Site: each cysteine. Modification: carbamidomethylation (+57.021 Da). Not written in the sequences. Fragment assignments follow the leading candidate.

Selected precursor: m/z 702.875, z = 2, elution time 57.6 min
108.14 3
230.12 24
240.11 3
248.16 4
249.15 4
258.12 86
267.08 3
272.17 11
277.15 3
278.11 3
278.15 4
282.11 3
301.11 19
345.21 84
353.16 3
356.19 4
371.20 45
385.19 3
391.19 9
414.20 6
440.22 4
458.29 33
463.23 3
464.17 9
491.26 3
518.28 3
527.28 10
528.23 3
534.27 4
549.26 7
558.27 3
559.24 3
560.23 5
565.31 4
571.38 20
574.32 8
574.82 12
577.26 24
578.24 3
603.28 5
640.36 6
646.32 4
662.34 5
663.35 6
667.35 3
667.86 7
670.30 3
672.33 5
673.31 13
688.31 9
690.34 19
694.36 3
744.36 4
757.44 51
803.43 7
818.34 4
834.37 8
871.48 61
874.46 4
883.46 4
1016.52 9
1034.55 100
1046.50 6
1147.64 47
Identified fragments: 230.12 a2; 240.11 b2-H2O; 248.16 y2; 258.12 b2; 278.11 int. YN; 301.11 int. NGE; 345.21 y3; 371.20 b3; 391.19 int. IYN; 414.20 int. NGEI; 458.29 y4; 463.23 int. WIY; 464.17 int. YNGE; 534.27 b4; 565.31 y10-H2O 2+; 571.38 y5; 574.32 y10 2+; 667.35 y11 2+; 688.31 b6-NH3; 694.36 prec-NH3 2+; 757.44 y7; 834.37 b7; 871.48 y8; 1016.52 y9-H2O; 1034.55 y9; 1147.64 y10
Candidate sequences:
* AWIYNGEILPTK, probability 0.99
Matched intensity: 75%; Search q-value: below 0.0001

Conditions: For digestion, trypsin was used.